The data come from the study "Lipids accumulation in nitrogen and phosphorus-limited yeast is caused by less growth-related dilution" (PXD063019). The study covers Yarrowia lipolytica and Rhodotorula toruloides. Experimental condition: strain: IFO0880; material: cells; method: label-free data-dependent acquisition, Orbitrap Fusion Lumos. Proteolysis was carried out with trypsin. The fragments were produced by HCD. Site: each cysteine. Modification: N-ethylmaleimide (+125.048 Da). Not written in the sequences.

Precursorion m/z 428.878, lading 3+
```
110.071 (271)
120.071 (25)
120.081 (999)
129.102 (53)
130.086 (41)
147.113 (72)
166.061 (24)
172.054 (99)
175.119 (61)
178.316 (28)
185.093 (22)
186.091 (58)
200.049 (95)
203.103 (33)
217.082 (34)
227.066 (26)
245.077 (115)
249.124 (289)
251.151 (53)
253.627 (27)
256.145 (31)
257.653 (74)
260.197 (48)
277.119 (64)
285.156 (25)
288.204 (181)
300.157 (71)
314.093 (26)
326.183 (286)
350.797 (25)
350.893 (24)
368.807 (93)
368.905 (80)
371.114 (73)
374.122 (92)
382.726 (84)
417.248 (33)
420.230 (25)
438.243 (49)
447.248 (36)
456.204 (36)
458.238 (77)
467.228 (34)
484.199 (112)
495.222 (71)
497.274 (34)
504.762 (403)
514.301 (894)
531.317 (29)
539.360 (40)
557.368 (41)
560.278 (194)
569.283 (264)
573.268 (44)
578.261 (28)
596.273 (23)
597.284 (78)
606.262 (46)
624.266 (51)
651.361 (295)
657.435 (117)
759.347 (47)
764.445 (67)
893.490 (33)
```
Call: FEDEIHPELR (confidence 0.99)
Calculated monoisotopic mass: 1283.6146 Da
Backbone bonds with an ion: 9 of 9
Protein match: Peptidyl-prolyl cis-trans isomerase (FGENESH: predicted gene_7.382, A0A0K3CLQ2)
Protein positions: 73-82
Taxon: Rhodotorula toruloides
Precursor neutral mass: 1283.612 Da
Order not shown by the fragments: none
Peak labels: imm H at 110.07; imm F at 120.08; y1 at 175.12; int ED-28 at 217.08; int ED-18 at 227.07; int ED at 245.08; a2 at 249.12; int IH at 251.15; y4^2 at 257.65; b2 at 277.12; y2 at 288.20; y5^2 at 326.18; int EDE at 374.12; y6^2 at 382.73; y3 at 417.25; y7-18^2 at 438.24; y7^2 at 447.25; int DEIH at 495.22; y4-17 at 497.27; y8^2 at 504.76; y4 at 514.30; y9-18^2 at 560.28; y9^2 at 569.28; y5 at 651.36; y6 at 764.45; y7 at 893.49